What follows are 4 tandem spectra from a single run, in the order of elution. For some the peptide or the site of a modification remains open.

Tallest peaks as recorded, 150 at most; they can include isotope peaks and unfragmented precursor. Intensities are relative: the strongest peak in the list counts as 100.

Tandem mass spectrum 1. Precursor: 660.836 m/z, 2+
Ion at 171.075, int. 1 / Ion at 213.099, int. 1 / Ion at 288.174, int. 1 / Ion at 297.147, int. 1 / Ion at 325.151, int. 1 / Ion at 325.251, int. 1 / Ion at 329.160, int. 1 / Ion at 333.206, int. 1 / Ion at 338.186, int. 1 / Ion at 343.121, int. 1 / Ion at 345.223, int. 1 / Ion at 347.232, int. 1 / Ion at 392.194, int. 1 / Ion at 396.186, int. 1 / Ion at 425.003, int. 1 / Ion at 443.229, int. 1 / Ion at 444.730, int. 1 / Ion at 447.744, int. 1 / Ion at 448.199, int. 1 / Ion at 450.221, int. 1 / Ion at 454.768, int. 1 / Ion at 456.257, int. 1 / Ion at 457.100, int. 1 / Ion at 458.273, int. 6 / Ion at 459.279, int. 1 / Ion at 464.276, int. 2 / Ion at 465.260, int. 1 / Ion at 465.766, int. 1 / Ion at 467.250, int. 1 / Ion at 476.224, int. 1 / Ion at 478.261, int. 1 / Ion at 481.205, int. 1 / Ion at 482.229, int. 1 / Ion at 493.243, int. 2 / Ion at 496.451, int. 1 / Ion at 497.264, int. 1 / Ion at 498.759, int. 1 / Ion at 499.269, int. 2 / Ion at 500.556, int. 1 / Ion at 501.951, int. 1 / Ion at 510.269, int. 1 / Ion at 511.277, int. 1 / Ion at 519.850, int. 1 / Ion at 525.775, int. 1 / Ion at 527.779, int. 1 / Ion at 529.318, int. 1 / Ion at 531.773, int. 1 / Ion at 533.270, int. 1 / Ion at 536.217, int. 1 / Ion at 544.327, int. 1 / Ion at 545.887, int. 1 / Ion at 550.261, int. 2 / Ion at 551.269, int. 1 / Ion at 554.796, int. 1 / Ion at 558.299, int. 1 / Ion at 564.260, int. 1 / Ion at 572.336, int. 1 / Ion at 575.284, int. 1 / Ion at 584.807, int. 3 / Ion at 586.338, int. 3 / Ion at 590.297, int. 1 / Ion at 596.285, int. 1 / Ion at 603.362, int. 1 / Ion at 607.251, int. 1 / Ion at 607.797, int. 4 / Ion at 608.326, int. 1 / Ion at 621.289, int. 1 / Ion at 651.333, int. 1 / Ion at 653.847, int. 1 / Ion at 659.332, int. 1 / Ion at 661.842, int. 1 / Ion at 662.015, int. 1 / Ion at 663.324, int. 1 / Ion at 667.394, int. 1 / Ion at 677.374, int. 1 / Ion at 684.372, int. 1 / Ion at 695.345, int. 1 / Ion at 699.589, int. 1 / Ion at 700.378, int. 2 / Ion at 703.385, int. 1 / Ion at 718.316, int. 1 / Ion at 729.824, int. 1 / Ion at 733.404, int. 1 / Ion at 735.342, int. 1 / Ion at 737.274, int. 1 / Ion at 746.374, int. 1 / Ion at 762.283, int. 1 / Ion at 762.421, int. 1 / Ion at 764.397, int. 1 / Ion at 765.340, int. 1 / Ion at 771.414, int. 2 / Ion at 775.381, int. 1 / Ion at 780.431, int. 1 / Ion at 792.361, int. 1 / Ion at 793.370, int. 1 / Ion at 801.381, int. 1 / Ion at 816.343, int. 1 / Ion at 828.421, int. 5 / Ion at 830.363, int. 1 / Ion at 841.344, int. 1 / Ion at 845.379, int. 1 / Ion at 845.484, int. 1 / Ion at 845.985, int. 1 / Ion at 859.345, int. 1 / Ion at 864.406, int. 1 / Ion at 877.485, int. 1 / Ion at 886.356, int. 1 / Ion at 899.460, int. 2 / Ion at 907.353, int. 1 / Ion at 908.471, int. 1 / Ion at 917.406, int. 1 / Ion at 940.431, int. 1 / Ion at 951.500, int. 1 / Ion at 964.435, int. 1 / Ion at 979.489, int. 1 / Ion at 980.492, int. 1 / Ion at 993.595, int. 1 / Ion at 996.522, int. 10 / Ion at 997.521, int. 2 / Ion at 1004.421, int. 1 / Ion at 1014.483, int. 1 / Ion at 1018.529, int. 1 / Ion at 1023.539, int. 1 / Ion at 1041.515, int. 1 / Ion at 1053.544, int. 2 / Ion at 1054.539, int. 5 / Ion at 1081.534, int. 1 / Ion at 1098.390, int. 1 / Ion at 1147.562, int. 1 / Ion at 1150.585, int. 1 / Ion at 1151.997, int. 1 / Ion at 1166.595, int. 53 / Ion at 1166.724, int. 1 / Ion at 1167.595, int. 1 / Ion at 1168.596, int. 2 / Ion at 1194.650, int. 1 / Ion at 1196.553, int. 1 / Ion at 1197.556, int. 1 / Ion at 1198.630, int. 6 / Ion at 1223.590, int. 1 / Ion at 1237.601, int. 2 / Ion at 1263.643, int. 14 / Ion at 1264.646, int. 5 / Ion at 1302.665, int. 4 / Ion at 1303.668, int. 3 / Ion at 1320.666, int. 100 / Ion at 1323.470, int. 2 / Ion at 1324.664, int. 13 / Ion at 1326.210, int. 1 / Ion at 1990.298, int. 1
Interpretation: GPP(ox)GPAGANGAP(ox)GLR (likely, 75%)
Identified fragments: 345.22 (y3 +GLR) | 458.27 (y4 +P(ox)) | 529.32 (y5 +A) | 586.34 (y6 +G) | 700.38 (y7 +N) | 771.41 (y8 +A) | 828.42 (y9 +G) | 899.46 (y10 +A) | 996.52 (y11 +P) | 498.76 (y11++) | 1053.54 (y12 +G) | 1166.60 (y13 +P(ox)) | 1263.64 (y14 +P) | 325.15 (b4) | 493.24 (b6 +PA) | 550.26 (b7 +G) | 621.29 (b8 +A) | 735.34 (b9 +N) | 792.36 (b10 +G) | 979.49 (y11-NH3) | 575.28 (y13-NH3++) | 718.32 (b9-NH3) | 845.38 (b11-H2O) | 1320.67 (parent) | 171.08 (internal-P(ox)G) | 396.19 (internal-P(ox)GPAG) | 459.28 (y4 M+1) | 551.27 (b7 M+1) | 980.49 (y11-NH3 M+1) | 997.52 (y11 M+1) | 1167.60 (y13 M+1) | 1264.65 (y14 M+1)

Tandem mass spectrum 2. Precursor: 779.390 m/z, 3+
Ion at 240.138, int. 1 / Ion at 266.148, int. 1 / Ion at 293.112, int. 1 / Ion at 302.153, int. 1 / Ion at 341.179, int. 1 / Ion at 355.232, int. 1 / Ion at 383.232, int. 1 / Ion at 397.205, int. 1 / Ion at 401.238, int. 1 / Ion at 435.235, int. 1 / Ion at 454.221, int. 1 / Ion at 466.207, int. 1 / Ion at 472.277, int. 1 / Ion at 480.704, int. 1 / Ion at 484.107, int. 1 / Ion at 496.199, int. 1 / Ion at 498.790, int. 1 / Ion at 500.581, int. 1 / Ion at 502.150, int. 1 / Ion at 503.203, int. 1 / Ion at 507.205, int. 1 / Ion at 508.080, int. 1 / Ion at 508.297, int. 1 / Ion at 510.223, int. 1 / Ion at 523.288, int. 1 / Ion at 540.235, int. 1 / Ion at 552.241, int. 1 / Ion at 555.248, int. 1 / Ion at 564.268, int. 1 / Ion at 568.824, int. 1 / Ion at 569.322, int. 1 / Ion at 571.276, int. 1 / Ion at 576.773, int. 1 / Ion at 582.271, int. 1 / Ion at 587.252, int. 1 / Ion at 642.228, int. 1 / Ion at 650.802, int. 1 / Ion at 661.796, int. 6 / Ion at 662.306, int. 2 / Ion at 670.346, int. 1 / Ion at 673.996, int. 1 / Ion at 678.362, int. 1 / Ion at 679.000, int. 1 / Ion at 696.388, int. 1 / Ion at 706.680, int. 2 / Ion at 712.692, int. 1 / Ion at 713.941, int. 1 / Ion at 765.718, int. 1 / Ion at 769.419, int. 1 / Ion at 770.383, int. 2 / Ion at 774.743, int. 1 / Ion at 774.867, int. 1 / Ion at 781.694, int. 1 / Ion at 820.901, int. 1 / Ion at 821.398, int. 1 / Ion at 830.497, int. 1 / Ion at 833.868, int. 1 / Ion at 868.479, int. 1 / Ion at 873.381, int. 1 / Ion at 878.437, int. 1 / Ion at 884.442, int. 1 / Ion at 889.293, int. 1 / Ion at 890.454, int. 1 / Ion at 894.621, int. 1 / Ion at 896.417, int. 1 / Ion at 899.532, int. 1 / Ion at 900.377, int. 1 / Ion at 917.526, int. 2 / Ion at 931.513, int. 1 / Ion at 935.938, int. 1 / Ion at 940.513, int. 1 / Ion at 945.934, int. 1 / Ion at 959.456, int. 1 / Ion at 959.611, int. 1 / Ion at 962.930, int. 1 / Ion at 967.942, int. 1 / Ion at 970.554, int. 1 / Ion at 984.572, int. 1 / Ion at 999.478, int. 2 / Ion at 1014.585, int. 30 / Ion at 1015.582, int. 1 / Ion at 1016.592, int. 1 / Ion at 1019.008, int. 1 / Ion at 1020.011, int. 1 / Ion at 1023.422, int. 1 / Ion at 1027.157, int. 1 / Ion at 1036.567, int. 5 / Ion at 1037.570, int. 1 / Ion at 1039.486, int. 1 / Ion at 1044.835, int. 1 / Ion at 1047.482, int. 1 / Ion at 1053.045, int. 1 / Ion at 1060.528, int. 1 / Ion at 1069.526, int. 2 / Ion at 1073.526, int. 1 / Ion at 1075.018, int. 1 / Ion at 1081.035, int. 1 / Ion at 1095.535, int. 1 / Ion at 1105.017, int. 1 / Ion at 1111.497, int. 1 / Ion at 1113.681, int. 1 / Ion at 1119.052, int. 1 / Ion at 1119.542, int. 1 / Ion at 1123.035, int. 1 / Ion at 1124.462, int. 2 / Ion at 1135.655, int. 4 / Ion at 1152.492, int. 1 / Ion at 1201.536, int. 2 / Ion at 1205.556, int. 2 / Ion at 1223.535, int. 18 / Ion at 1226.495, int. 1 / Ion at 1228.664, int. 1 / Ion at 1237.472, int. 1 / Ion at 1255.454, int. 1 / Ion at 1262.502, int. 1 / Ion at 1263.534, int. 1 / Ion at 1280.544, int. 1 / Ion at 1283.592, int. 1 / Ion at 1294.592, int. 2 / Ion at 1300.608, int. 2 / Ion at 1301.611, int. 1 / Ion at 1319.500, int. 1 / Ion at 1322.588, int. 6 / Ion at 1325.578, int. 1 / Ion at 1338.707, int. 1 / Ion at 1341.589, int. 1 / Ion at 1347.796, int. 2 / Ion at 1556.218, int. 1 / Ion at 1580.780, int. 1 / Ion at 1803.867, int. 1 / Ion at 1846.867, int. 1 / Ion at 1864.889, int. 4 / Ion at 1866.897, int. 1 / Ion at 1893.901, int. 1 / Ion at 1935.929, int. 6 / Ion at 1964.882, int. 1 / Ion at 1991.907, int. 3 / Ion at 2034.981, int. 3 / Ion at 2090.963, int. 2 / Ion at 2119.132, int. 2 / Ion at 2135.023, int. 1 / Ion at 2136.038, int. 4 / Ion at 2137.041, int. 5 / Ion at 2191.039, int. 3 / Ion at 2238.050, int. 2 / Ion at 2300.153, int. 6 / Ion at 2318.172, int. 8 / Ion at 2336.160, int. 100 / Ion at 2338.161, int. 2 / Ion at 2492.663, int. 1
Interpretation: not identified

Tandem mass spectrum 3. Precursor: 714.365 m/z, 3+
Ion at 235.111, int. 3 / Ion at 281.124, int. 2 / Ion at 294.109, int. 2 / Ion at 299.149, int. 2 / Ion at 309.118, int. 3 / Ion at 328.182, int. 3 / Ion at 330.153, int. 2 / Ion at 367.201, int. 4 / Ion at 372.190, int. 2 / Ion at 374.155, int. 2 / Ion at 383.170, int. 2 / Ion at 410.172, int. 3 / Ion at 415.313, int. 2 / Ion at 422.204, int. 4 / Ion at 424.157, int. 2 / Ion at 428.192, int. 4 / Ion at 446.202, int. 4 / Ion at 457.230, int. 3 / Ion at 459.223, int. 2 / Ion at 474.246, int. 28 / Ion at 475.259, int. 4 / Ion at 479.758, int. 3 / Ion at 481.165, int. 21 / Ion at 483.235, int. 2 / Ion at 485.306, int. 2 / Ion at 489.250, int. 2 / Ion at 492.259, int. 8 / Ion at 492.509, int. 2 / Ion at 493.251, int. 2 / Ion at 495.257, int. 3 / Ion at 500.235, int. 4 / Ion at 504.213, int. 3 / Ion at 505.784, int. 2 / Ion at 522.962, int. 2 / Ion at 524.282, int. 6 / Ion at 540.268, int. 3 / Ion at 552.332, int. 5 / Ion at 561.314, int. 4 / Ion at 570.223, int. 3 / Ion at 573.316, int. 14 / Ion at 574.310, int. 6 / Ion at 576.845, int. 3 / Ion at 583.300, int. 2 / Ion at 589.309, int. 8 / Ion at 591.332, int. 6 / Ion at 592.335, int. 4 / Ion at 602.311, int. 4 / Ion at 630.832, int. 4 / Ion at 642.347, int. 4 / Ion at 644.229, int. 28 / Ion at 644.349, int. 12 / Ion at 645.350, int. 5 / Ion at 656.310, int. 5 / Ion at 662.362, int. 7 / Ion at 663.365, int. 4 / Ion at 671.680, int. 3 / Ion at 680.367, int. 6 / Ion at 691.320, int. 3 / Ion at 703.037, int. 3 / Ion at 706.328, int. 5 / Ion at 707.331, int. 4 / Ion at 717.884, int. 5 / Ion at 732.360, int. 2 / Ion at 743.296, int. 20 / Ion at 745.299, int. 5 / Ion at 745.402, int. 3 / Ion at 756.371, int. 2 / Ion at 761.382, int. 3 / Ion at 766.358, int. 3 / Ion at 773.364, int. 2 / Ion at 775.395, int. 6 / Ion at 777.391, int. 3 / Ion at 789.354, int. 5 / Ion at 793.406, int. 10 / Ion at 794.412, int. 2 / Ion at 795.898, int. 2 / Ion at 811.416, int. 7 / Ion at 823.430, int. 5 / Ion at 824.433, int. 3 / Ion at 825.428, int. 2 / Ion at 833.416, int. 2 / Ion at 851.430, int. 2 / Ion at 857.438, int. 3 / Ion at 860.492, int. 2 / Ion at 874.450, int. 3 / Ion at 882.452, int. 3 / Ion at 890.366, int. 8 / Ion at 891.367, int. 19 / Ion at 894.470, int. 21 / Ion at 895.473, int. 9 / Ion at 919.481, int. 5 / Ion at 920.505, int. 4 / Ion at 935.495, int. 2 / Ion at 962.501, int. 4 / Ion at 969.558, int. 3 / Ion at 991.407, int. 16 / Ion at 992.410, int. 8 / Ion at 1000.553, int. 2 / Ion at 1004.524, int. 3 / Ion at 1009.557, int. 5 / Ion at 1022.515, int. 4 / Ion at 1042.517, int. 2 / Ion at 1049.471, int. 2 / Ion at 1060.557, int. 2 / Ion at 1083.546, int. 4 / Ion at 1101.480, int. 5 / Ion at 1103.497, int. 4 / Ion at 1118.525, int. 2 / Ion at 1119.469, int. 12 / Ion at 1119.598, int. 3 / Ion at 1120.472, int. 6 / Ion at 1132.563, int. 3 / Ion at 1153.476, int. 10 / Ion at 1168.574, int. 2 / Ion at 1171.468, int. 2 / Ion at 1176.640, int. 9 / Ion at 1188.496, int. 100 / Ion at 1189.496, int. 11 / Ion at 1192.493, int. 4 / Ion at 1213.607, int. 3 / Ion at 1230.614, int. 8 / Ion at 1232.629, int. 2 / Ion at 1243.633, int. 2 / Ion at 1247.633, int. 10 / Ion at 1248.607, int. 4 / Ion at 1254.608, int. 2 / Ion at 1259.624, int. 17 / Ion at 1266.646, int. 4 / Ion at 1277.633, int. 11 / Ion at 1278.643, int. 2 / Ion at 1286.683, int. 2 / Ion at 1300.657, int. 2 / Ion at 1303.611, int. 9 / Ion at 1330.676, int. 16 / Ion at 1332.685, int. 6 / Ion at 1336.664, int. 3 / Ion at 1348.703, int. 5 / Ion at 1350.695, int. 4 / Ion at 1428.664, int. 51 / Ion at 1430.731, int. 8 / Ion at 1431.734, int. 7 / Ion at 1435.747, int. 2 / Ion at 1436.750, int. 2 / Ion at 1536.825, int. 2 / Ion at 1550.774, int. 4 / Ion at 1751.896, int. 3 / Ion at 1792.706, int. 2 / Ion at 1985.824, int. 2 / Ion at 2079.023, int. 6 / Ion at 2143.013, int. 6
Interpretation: AEATTLHVAPQGTAMAVST(-h2o)FR (unlikely, 25%); or AEATTLHVAPQGTAMAVS(-h2o)TFR (unlikely, 15%)
Identified fragments for the first candidate: 492.26 (y4) | 591.33 (y5 +V) | 662.36 (y6 +A) | 793.41 (y7 +M) | 1022.52 (y10 +GTA) | 1247.63 (y12 +PQ) | 935.50 (y18++) | 823.43 (b8) | 894.47 (b9 +A) | 1119.60 (b11 +PQ) | 1277.63 (b13 +GT) | 1348.70 (b14 +A) | 1550.77 (b16 +MA) | 474.25 (y4-H2O) | 573.32 (y5-H2O) | 574.31 (y5-NH3) | 644.35 (y6-H2O) | 775.40 (y7-H2O) | 1132.56 (y11-H2O) | 1230.61 (y12-NH3) | 1300.66 (y13-H2O) | 1751.90 (y17-NH3) | 962.50 (y19-NH3++) | 1259.62 (b13-H2O) | 1330.68 (b14-H2O) | 592.34 (y5 M+1) | 645.35 (y6-H2O M+1) | 663.37 (y6 M+1) | 794.41 (y7 M+1) | 824.43 (b8 M+1) | 895.47 (b9 M+1) | 1278.64 (b13 M+1)

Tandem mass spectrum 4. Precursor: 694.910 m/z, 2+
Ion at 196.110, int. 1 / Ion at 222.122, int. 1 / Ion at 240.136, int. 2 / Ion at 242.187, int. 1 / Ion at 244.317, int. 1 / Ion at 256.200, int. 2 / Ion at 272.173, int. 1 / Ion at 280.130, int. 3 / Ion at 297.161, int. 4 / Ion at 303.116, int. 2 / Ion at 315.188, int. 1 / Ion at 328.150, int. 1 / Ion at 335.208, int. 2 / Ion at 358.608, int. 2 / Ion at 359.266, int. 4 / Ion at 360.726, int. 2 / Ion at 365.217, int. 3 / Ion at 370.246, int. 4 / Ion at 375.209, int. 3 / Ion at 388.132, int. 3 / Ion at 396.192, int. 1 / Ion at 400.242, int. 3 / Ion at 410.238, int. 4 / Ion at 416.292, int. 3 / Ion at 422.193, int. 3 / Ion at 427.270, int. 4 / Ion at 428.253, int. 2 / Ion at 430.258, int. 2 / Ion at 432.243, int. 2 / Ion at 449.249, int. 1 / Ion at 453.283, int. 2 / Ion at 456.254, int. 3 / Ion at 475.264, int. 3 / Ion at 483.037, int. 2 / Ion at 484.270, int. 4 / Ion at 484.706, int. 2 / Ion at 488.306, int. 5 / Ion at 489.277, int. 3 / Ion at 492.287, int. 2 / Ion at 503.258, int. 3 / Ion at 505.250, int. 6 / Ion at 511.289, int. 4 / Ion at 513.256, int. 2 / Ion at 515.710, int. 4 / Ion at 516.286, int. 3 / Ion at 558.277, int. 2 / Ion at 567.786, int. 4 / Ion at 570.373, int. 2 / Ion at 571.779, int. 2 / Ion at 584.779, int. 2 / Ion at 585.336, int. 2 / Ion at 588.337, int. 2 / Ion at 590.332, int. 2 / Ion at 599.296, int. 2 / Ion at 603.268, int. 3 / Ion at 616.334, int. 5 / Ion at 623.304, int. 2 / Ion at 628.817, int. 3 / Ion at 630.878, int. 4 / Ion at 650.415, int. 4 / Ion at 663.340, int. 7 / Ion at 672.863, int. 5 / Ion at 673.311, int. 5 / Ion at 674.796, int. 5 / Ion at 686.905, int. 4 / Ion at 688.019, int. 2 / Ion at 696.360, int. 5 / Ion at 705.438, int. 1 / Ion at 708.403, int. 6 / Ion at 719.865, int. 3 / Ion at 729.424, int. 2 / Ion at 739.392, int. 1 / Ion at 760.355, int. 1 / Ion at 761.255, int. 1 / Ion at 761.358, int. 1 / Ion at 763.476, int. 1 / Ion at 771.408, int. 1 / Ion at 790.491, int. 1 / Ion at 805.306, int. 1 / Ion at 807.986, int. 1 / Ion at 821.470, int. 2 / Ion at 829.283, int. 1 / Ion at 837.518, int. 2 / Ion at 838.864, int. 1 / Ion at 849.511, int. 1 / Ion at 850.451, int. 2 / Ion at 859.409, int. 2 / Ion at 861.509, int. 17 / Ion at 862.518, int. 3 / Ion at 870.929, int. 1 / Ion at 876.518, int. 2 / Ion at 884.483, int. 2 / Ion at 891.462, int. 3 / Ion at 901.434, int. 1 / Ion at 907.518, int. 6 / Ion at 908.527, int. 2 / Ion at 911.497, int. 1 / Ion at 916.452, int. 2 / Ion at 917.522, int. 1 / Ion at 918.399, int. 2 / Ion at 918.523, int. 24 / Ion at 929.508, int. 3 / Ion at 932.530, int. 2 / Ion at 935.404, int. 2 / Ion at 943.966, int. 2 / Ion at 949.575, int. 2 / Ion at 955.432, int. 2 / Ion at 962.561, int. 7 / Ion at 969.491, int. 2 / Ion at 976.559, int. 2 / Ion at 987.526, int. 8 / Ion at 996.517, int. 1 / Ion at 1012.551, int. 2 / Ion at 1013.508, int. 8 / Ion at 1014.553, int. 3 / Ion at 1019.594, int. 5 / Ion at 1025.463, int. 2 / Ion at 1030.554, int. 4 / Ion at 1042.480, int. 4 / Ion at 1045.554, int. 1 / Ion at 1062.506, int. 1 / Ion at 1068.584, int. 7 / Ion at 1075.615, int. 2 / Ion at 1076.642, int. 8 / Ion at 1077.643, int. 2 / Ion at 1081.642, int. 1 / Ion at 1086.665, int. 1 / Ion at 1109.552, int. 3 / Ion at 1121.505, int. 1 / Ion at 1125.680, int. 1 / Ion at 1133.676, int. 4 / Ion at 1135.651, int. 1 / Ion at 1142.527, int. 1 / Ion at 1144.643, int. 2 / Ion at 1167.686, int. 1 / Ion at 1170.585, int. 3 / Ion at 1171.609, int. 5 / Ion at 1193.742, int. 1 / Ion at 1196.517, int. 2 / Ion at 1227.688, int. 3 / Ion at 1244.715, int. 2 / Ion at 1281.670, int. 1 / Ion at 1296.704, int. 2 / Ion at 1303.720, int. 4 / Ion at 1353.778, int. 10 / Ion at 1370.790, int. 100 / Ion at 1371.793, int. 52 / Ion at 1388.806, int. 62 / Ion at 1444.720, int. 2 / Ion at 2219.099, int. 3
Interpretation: QK(cam)LTPLYELVK (unlikely, 30%); or (cam)-QKLTPLYELVK (unlikely, 10%)
Identified fragments for the first candidate: 359.27 (y3 +LVK) | 488.31 (y4 +E) | 861.51 (y7 +PLY) | 962.56 (y8 +T) | 630.88 (y10++ +K(cam)L) | 427.27 (b3 +QK(cam)L) | 1030.55 (b8) | 297.16 (b2-NH3) | 410.24 (b3-NH3) | 511.29 (b4-NH3) | 360.73 (b6-H2O++) | 884.48 (b7-NH3) | 1012.55 (b8-H2O) | 862.52 (y7 M+1)

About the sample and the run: The biological material was derived from Homo sapiens. The study asks which factors drive structural valve deterioration of bioprosthetic heart valves fixed with ethylene glycol diglycidyl ether (EGDE) instead of glutaraldehyde. Proteomes of EGDE-treated bioprosthetic valves explanted because of structural valve deterioration were compared with native aortic valves excised for calcific aortic valve disease. Leaflet tissue homogenised in T-PER with protease inhibitors, acetone precipitation, urea, DTT/iodoacetamide, trypsin digestion, C18 ZipTip desalting; nanoUHPLC C18 (Bruker Fifteen column), timsTOF Pro DDA-PASEF, positive mode. Proteins were subjected to digestion with trypsin.